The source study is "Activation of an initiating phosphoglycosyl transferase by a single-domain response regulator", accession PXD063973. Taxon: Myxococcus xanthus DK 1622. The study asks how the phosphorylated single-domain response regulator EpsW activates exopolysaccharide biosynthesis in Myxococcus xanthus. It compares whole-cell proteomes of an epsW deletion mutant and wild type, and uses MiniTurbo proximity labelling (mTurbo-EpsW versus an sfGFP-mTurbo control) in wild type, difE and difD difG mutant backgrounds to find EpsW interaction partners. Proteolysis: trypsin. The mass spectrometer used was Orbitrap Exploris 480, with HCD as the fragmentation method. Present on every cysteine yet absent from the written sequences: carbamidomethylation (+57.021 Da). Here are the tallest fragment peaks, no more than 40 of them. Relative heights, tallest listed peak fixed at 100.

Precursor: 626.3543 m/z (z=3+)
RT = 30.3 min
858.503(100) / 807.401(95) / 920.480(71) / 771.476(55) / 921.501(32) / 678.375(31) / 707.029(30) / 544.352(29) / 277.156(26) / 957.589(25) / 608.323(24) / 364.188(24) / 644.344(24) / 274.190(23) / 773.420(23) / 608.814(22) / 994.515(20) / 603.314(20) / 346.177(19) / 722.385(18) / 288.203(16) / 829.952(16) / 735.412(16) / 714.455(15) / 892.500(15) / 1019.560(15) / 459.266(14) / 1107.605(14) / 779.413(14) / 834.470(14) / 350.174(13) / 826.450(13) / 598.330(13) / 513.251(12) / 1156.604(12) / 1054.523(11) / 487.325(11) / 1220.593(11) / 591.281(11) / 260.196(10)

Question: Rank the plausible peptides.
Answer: LRSDATYLVSGGLGGLGLK - 0.99

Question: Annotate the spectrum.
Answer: 260.196 [y2+], 277.156 [int YL], 487.325 [y5+], 544.352 [y6+], 644.344 [b6+], 714.455 [y8+], 771.476 [y9+], 779.413 [a7+], 807.401 [b7+], 858.503 [y10+], 920.480 [b8+], 957.589 [y11+], 1019.560 [b9+]